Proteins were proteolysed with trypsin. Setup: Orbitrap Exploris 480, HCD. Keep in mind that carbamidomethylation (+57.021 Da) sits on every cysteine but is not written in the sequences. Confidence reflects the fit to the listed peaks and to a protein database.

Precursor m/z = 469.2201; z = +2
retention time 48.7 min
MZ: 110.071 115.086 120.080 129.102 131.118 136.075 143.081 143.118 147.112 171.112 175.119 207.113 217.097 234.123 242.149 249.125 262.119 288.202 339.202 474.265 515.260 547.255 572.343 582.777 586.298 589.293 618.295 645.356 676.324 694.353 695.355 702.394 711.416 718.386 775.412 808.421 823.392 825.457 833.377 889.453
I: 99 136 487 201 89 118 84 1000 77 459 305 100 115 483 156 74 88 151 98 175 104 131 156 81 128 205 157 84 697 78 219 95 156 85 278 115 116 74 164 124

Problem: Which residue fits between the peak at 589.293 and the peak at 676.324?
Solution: The interval measures 87.031 and matches serine (S), residue mass 87.032.

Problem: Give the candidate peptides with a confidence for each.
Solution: NFSDGEIR
Reliability: firm, 99%
Next best: n/a

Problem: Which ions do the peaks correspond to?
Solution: 676.32 -> y6 | 120.08 -> imm. F | 234.12 -> a2 | 175.12 -> y1 | 589.29 -> y5 | 474.27 -> y4 | 288.20 -> y2 | 823.39 -> y7 | 262.12 -> b2

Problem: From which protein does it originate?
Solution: Alpha-1,4 glucan phosphorylase (glgP, Q1MBT0, Rhizobium johnstonii), residues 411 to 418 (other genes whose proteins hold it: 11).

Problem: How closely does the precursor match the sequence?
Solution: The mass error is -4.8 ppm, as the calculated m/z is 469.2223.